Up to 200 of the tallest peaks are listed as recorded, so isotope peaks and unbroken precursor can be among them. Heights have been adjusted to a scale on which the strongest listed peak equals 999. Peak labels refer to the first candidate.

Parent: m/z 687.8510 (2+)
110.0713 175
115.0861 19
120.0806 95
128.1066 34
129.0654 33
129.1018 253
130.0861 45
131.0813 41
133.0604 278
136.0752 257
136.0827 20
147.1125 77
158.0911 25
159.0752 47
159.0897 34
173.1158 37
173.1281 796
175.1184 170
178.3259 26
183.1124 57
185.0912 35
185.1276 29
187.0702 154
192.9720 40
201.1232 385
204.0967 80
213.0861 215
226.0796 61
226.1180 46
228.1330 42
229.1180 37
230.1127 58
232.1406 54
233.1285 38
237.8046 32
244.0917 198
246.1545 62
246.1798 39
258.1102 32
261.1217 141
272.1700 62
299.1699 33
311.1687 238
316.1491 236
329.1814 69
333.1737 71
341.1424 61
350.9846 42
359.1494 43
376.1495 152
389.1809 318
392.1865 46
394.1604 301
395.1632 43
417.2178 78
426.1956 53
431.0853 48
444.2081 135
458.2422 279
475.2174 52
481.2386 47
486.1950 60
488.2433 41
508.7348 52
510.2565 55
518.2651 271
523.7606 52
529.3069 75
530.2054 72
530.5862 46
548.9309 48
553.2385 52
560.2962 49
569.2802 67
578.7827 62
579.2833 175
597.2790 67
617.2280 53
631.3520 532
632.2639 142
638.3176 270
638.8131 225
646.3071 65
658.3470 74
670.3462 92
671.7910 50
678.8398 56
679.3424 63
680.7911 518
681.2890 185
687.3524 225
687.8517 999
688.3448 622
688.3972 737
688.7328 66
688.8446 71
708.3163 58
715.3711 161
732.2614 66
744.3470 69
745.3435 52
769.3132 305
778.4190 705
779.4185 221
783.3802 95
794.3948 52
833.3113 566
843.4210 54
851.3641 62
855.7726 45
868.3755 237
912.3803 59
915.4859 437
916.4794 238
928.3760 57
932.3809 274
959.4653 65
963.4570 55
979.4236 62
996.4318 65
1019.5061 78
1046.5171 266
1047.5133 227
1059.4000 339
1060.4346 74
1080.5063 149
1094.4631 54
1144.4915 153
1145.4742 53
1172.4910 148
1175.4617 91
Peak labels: 175.1184 y1, 232.1406 y2, 417.2178 y4, 518.2651 y5, 631.3520 y6, 778.4190 y7, 915.4859 y8, 458.2422 y8(2+), 1046.5171 y9, 523.7606 y9(2+), 638.3176 y11(2+), 201.1232 b2, 329.1814 b3, 597.2790 b5, 744.3470 b6, 158.0911 y1-NH3, 578.7827 y10-H2O(2+), 579.2833 y10-NH3(2+), 183.1124 b2-H2O, 311.1687 b3-H2O, 173.1281 a2, 678.8398 p-H2O(2+), 679.3424 p-NH3(2+), 687.8517 p(2+), 110.0713 immonium H, 120.0806 immonium F, 745.3435 b6 isotope, 779.4185 y7 isotope, 1047.5133 y9 isotope
Sequence: VTQMHFLTGQGR
Conf.: 99%
Other possibilities: -
PTMs: none | Chemical formula: C59H95N19O17S | Error: +0.0 ppm | Intensity explained: 37% | Cleavages seen: 10 of 11 | Protein: Lethal(2) giant larvae protein homolog 1 (LLGL1, Q15334) | Position in protein: 78-89 | Species: Homo sapiens | Precursor neutral mass: 1373.687 Da

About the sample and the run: The sample was sourced from Homo sapiens. Note that fragmentation was by HCD.